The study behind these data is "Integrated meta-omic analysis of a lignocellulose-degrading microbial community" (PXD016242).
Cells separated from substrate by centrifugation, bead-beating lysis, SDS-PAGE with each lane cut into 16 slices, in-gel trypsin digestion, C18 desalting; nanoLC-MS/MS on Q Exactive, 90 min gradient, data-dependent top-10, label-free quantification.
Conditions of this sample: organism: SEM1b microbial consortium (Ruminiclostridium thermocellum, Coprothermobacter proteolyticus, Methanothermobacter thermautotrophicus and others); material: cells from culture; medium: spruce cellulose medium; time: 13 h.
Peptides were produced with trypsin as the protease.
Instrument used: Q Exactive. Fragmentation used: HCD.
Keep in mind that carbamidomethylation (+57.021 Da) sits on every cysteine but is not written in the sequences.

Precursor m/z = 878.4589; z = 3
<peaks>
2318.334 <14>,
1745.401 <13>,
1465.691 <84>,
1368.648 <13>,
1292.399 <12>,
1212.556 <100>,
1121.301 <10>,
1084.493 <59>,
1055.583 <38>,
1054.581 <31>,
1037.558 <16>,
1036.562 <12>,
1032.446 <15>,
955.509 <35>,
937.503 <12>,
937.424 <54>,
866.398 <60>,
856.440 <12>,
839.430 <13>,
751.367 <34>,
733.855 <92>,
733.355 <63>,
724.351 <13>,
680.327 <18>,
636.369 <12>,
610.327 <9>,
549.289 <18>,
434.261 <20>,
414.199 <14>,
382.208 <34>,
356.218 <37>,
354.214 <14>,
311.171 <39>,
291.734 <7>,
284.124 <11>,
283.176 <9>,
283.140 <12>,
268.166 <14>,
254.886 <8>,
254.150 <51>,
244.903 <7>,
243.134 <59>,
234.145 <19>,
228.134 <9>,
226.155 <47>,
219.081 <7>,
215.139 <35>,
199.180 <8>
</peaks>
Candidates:
1. ELILNADSVVLPGVGAFADAMDSLSK via the M+1 peak | confident, 99%
Intensity explained: 85%
Protein's organism: Acetivibrio thermocellus
Observed mass: 2632.355 Da (M+1 peak)
Fragment annotation:
y12 1212.556
y15^2+ 13C 733.855
y15 1465.691
y15^2+ 733.355
y8 866.398
y10 1084.493
b2 243.134
y9 937.424
int PGV 254.150
int PGVG 311.171
b10 13C 1055.583
b3 356.218
b9 955.509
a2 215.139
y7 751.367
int PGVGA 382.208
b10 1054.581
y4 434.261
y2 234.145
y6 680.327
y5 549.289
b10-NH3 1037.558
int LNAD 414.199
int LPG 268.166
y17^2+ 839.430
y15-H2O^2+ 724.351
y14 1368.648
b10-H2O 1036.562
b6-H2O 636.369
b8 856.440
b9-H2O 937.503
int LN 228.134